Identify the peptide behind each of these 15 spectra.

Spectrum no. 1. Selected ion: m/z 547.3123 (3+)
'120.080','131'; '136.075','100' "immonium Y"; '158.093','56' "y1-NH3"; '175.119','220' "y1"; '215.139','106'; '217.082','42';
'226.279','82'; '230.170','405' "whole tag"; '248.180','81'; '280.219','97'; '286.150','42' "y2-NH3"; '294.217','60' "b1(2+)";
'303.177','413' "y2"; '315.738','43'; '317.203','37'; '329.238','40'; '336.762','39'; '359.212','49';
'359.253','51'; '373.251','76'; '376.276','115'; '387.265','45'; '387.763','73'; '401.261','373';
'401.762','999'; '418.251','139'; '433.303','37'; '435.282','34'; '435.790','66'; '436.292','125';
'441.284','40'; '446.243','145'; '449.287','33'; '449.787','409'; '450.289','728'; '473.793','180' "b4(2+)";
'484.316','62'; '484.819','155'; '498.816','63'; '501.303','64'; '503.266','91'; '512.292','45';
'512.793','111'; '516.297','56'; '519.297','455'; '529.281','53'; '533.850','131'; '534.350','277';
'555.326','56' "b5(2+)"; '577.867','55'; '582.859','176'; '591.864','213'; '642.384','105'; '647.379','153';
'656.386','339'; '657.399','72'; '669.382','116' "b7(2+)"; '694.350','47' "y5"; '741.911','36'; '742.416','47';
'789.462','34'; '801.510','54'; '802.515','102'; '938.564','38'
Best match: [+229.1629]-K[+229.1629]LMDYIDQR (90%)
Protein: ATPase PAAT (PAAT, Q9H8K7)
Taxon: Homo sapiens
Observed mass: 1638.915 Da

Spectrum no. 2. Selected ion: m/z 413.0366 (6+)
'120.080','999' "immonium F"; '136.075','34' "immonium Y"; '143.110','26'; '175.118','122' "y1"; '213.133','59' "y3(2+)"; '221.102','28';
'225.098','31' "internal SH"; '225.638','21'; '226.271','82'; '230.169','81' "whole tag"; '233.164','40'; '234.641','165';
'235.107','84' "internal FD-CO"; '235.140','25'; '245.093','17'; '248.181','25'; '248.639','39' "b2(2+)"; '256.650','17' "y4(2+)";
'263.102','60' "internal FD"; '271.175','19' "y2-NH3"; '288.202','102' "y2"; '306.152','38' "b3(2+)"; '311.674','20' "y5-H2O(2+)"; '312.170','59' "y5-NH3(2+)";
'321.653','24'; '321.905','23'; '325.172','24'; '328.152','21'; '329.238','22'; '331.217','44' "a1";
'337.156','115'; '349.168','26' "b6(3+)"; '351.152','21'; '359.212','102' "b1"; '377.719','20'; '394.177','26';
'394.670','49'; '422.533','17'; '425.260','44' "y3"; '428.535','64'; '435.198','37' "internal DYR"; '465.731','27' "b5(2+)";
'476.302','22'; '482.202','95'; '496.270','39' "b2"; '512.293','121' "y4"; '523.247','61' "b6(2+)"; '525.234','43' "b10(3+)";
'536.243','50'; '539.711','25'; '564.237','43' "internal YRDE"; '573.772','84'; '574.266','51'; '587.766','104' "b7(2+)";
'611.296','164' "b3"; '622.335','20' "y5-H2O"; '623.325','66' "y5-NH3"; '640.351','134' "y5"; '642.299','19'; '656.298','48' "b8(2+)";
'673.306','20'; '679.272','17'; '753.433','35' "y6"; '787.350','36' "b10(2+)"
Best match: [+229.1629]-EHDYRDEHFDFIQSHIR (99%)
Protein: Cytoplasmic dynein 1 light intermediate chain 1 (DYNC1LI1, Q9Y6G9)
Taxon: Homo sapiens
Observed mass: 2472.176 Da

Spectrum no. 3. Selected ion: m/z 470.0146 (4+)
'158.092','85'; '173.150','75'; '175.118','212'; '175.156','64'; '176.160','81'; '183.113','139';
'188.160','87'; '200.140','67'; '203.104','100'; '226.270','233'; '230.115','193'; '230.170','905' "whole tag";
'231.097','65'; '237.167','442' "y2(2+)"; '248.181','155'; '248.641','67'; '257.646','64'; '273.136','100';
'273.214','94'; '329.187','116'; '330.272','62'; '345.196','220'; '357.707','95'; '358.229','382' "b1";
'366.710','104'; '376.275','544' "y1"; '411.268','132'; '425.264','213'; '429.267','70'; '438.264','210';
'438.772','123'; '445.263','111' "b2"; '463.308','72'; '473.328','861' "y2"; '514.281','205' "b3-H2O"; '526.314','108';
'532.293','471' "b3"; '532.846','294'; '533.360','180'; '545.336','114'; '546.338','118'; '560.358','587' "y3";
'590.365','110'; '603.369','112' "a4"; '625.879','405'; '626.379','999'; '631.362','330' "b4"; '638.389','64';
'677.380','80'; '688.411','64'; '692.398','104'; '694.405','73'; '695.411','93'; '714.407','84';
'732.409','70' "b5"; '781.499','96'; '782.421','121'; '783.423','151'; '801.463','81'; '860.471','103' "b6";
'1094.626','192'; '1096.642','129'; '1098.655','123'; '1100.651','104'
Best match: [+229.1629]-QSSVTQVTEQSPK[+229.1629] (99%)
Protein: Zinc finger protein 638 (ZNF638, Q14966)
Taxon: Homo sapiens
Observed mass: 1876.029 Da

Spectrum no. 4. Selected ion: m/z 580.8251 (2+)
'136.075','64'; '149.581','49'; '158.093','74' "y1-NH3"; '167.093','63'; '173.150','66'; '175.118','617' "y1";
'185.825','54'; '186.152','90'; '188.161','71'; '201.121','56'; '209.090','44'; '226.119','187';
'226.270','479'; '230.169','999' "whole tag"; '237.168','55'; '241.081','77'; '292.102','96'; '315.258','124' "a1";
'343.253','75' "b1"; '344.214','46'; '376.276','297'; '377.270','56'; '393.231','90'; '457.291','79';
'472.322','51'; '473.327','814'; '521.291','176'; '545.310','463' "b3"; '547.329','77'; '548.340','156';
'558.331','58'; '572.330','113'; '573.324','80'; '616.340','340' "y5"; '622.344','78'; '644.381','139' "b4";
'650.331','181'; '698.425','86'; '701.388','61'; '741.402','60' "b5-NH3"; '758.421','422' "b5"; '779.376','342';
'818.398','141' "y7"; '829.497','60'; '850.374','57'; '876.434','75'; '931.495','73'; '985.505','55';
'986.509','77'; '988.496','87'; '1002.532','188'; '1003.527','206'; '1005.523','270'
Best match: [+229.1629]-LSDVNVER (95%)
Protein: Probable helicase with zinc finger domain (HELZ, P42694)
Taxon: Homo sapiens
Observed mass: 1159.636 Da

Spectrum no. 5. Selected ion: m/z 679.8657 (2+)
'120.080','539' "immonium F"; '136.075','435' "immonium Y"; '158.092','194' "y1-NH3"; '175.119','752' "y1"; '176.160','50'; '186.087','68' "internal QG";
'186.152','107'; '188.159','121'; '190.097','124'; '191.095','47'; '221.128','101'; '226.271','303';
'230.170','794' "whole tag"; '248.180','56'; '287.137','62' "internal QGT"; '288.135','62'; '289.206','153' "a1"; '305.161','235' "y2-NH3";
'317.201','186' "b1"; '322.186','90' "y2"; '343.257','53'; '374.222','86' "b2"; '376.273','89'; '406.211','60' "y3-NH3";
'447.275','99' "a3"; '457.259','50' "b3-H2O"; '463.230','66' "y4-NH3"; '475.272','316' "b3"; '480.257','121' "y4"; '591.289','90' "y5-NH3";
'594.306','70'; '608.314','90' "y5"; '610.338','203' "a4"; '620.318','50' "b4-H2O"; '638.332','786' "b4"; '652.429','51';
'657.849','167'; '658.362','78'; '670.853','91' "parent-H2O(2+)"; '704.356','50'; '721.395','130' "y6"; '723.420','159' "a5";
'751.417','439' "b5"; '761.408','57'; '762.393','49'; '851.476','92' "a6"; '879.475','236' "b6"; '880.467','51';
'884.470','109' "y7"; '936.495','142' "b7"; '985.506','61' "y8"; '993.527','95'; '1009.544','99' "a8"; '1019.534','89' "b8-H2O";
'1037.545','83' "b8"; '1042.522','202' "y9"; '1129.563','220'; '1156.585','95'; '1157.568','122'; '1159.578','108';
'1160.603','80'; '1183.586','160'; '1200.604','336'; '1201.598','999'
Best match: [+229.1629]-SGTYLQGTFR (99%)
Protein: Exosome complex exonuclease RRP44 (DIS3, Q9Y2L1)
Taxon: Homo sapiens
Observed mass: 1357.717 Da

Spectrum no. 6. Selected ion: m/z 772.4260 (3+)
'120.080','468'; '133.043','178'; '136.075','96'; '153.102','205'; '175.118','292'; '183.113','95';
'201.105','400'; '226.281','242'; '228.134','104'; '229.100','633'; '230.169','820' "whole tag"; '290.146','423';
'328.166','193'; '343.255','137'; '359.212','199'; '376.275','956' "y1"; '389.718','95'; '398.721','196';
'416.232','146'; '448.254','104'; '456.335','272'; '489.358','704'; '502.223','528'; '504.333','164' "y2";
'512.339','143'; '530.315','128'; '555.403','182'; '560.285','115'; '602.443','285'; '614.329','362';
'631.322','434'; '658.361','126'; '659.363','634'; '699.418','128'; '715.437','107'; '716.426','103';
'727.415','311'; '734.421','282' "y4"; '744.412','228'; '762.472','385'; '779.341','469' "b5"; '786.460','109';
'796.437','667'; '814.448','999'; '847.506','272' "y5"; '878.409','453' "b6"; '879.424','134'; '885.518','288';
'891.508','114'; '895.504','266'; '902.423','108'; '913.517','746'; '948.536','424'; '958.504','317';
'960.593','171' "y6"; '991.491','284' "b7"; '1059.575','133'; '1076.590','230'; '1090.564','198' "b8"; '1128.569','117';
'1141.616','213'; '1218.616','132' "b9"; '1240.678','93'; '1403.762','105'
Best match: [+229.1629]-DSMTDVIVQHLITEQK[+229.1629] (99%)
Protein: Intraflagellar transport protein 122 homolog (IFT122, Q9HBG6)
Taxon: Homo sapiens
Observed mass: 2314.256 Da

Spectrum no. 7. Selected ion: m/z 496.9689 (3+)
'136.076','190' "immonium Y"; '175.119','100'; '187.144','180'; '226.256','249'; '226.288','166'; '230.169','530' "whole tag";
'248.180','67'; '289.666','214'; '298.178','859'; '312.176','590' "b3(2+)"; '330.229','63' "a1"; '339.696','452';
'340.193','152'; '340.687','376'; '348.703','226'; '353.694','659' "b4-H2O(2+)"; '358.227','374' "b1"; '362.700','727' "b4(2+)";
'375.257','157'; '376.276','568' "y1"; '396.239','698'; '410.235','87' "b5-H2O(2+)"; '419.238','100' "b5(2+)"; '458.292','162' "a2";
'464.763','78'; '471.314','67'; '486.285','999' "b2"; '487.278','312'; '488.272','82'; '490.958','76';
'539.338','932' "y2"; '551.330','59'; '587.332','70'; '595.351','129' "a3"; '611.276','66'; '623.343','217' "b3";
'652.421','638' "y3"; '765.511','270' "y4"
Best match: [+229.1629]-QQHTLLYK[+229.1629] (99%)
Protein: TLC domain-containing protein 3A (TLCD3A, Q8TBR7)
Taxon: Homo sapiens
Observed mass: 1487.885 Da

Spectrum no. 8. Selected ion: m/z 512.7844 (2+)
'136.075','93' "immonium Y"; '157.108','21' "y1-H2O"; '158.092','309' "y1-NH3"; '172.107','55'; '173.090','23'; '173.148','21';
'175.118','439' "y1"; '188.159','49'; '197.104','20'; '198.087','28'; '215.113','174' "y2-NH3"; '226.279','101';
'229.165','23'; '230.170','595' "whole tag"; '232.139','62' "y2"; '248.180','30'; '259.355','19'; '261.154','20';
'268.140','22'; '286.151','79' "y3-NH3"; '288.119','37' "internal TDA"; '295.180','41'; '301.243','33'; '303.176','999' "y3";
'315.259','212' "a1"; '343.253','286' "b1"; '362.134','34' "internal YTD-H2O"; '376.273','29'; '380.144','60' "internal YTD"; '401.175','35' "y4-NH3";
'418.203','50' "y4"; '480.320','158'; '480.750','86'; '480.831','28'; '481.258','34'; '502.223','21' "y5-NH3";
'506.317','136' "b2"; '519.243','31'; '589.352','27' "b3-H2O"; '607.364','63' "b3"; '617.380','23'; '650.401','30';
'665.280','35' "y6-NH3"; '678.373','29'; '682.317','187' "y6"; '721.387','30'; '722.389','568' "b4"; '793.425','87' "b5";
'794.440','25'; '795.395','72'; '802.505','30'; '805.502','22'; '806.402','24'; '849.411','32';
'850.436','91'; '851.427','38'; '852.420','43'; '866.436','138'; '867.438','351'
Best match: [+229.1629]-IYTDAGR (99%)
Protein: DNA-directed RNA polymerase II subunit RPB2 (POLR2B, P30876)
Taxon: Homo sapiens
Observed mass: 1023.554 Da

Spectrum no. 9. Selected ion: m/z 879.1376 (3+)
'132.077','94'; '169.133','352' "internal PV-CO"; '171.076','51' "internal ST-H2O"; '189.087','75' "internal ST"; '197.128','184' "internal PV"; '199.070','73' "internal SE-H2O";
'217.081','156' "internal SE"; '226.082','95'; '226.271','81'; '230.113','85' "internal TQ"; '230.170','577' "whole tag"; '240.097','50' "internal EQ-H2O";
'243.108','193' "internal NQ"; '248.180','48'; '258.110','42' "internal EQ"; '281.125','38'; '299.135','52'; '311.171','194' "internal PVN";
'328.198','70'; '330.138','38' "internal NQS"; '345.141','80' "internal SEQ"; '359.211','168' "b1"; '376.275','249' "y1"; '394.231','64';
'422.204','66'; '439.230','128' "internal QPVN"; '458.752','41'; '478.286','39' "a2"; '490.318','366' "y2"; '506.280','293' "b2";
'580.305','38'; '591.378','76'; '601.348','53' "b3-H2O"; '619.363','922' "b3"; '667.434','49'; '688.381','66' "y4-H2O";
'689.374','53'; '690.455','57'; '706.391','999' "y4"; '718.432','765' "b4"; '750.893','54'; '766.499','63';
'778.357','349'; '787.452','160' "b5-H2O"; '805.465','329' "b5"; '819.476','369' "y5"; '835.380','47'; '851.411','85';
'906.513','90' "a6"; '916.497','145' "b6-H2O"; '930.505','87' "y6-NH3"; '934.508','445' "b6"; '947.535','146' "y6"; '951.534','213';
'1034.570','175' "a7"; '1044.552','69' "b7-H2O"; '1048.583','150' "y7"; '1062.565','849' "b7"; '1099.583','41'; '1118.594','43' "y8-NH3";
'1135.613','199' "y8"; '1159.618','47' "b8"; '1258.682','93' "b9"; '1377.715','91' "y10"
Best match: [+229.1629]-EFLVSEQPVNQSTQISENK[+229.1629] (99%)
Protein: Very large A-kinase anchor protein (CRYBG3, Q68DQ2)
Taxon: Homo sapiens
Observed mass: 2634.391 Da

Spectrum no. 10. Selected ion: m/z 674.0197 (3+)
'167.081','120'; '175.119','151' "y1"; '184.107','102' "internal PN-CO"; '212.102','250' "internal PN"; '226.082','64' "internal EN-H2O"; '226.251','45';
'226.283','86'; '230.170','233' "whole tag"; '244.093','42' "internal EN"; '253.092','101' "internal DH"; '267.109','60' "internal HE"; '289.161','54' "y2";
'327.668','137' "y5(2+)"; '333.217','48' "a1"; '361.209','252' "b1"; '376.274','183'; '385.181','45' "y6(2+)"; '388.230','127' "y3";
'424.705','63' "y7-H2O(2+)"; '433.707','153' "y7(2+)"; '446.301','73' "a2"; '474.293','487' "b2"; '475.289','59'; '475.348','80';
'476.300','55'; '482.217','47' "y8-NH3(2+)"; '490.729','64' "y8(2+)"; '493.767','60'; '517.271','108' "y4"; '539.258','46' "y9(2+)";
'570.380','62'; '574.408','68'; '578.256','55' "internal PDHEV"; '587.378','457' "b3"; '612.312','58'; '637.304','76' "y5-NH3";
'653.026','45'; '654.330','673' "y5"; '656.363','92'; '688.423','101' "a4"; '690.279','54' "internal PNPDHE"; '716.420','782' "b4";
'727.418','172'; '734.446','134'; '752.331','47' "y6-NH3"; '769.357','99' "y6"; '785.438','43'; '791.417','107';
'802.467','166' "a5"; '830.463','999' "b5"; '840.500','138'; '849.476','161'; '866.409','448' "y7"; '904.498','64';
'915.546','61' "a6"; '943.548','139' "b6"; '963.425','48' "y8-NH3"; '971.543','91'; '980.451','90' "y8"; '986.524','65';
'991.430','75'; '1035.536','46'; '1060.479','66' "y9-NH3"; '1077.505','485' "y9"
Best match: [+229.1629]-MILENIPNPDHEVNR (99%)
Protein: N-alpha-acetyltransferase 35, NatC auxiliary subunit (NAA35, Q5VZE5)
Taxon: Homo sapiens
Observed mass: 2019.037 Da

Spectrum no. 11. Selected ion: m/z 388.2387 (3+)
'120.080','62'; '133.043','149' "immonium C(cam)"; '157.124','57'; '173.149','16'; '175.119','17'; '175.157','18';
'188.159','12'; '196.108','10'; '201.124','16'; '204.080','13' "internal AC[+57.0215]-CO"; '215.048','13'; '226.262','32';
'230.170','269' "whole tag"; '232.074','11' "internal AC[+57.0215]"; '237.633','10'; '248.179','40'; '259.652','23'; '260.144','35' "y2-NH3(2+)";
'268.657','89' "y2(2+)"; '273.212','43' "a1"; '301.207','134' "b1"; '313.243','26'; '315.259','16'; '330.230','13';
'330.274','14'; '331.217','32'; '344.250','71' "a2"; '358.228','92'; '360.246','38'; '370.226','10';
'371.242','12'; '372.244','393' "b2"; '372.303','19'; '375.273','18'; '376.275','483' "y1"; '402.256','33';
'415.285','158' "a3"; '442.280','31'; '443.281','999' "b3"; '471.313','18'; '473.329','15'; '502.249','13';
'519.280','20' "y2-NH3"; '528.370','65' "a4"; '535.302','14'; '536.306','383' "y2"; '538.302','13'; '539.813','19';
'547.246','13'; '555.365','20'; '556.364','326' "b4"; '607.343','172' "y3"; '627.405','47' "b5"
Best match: [+229.1629]-AAALAC[+57.0215]K[+229.1629] (99%)
Protein: ATP-dependent RNA helicase DHX30 (DHX30, Q7L2E3)
Taxon: Homo sapiens
Observed mass: 1161.694 Da

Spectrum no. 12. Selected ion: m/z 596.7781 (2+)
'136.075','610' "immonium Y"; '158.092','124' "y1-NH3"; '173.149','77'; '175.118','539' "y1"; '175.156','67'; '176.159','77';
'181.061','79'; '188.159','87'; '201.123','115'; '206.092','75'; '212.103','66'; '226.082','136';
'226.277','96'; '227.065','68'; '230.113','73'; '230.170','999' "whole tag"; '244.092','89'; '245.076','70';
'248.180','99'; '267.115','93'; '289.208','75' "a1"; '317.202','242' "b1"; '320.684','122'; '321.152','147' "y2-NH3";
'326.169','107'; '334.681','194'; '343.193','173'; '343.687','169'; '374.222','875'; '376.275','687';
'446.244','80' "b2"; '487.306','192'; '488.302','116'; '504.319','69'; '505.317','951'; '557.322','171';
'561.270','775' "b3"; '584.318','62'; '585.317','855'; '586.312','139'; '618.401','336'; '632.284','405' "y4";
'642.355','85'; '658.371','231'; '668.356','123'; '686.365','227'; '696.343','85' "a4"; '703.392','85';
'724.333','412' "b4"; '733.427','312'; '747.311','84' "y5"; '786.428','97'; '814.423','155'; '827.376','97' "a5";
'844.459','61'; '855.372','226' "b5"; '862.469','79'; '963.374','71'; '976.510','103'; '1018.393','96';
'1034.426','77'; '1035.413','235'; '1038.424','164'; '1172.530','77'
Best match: [+229.1629]-SEDYMYR (99%)
Observed mass: 1191.542 Da

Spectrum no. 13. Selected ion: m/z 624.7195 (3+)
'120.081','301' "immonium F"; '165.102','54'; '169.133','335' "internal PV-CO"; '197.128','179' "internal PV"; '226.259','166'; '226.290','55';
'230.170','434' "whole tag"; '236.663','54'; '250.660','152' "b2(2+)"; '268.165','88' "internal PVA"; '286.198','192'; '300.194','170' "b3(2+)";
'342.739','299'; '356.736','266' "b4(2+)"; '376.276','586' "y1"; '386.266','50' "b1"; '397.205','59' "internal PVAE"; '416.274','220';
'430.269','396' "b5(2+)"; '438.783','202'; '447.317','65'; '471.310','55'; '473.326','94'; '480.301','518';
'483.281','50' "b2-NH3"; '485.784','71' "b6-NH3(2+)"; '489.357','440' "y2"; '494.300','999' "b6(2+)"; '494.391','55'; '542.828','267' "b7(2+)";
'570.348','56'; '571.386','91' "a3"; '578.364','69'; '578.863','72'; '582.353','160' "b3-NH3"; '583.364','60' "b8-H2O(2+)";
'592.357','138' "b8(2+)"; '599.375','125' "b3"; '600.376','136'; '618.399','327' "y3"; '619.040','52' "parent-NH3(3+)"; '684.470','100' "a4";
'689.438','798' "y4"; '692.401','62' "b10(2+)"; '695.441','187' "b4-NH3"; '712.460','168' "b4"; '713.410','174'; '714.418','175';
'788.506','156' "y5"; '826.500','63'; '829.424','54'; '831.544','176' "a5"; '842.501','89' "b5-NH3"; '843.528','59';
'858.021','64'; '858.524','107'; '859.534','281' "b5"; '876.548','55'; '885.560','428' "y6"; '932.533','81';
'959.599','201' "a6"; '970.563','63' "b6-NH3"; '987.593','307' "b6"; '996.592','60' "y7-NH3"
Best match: [+229.1629]-RNVIFQPVAELK[+229.1629] (99%)
Protein: ATP-dependent 6-phosphofructokinase, platelet type (PFKP, Q01813)
Taxon: Homo sapiens
Observed mass: 1871.137 Da

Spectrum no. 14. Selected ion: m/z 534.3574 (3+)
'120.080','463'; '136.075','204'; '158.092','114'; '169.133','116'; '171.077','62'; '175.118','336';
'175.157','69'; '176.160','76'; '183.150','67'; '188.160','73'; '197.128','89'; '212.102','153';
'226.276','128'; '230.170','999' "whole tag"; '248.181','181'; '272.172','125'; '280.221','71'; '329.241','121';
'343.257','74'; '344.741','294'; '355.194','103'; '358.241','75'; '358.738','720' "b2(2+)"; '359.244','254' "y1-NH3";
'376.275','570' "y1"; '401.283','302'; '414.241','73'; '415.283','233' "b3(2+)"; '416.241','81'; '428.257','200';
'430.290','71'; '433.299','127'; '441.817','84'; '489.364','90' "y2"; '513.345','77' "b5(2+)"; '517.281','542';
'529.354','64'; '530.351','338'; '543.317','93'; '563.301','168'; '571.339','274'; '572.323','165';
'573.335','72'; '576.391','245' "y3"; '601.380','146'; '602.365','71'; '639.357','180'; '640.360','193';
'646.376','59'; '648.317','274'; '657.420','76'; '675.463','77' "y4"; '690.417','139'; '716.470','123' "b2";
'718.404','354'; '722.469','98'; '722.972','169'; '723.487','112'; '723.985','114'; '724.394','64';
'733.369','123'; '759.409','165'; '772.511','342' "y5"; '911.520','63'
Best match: [+229.1629]-K[+229.1629]EIPVSIK[+229.1629] (99%)
Protein: STE20-like serine/threonine-protein kinase (SLK, Q9H2G2)
Taxon: Homo sapiens
Observed mass: 1600.050 Da

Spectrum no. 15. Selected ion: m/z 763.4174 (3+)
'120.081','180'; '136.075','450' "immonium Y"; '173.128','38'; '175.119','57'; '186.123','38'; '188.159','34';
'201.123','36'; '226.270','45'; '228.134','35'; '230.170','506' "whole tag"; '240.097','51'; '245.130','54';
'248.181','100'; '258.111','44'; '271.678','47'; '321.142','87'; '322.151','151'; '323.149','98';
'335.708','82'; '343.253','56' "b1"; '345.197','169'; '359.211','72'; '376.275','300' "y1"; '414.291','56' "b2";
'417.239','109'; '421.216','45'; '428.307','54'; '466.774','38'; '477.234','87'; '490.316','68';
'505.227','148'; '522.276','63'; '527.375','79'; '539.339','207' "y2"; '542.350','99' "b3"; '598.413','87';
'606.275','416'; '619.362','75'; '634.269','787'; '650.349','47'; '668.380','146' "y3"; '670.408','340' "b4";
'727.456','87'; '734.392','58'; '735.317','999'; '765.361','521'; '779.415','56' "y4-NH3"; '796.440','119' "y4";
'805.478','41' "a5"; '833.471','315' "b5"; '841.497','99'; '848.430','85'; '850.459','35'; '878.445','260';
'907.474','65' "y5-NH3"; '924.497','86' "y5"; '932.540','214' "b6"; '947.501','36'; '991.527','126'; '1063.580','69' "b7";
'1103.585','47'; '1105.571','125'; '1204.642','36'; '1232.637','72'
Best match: [+229.1629]-LAQQYVMTSLQQEYK[+229.1629] (99%)
Protein: Focal adhesion kinase 1 (PTK2, Q05397)
Taxon: Homo sapiens
Observed mass: 2287.230 Da

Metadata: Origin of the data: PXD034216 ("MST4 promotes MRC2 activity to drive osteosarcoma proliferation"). Sample from Homo sapiens. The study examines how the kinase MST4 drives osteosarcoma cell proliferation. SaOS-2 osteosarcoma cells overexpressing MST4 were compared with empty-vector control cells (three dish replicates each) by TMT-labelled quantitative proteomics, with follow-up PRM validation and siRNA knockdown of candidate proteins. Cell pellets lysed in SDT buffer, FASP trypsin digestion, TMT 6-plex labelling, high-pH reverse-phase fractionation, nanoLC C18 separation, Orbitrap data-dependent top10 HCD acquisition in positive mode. Sample conditions: strain: SaOS-2; material: osteosarcoma cells; tmt mix: MST4 overexpression and empty vector control, three replicates each. Proteolytic enzyme: trypsin. Mass spectrometer Orbitrap Fusion, fragmentation HCD.